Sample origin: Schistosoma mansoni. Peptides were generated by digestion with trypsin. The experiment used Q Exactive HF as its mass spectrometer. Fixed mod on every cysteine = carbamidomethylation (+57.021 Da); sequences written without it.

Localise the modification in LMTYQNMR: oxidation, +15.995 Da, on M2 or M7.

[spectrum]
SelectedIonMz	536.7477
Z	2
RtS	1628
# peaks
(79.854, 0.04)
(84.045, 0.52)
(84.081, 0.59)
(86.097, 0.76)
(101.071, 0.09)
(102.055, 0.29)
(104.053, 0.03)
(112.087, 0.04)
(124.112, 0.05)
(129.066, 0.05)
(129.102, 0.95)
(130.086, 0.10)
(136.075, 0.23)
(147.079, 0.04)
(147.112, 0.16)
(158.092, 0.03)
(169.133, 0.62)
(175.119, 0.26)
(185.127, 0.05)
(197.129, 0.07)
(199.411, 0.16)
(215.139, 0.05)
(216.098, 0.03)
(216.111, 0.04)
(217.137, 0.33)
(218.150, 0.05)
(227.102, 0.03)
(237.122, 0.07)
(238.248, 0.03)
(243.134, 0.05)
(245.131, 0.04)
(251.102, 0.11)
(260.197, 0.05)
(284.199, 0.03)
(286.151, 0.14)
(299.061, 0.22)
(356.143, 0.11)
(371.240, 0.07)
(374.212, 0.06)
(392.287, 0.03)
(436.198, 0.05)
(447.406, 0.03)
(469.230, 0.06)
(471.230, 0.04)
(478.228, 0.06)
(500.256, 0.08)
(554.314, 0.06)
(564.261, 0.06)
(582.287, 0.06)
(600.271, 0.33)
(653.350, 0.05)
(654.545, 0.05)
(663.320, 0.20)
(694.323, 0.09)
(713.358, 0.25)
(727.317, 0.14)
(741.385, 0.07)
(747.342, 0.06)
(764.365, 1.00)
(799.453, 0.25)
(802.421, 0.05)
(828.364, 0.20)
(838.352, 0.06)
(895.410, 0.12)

y4 at 564.261, y5 at 727.317 and y6 at 828.364 can be matched with the modification on M7, but not with it on M2. Result: site M7, LMTYQNM[Oxidation]R.

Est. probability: 99%
Fragment assignments:
175.119 y1 +R
436.198 y3 +NM[Oxidation]
564.261 y4 +Q
727.317 y5 +Y
828.364 y6 +T
245.131 b2 +LM
158.092 y1-NH3
500.256 y4-CH4SO
663.320 y5-CH4SO
764.365 y6-CH4SO
895.410 y7-CH4SO
217.137 a2
84.045 immonium Q-NH3
86.097 immonium L/I
101.071 immonium Q
104.053 immonium M
112.087 immonium R-NH3
136.075 immonium Y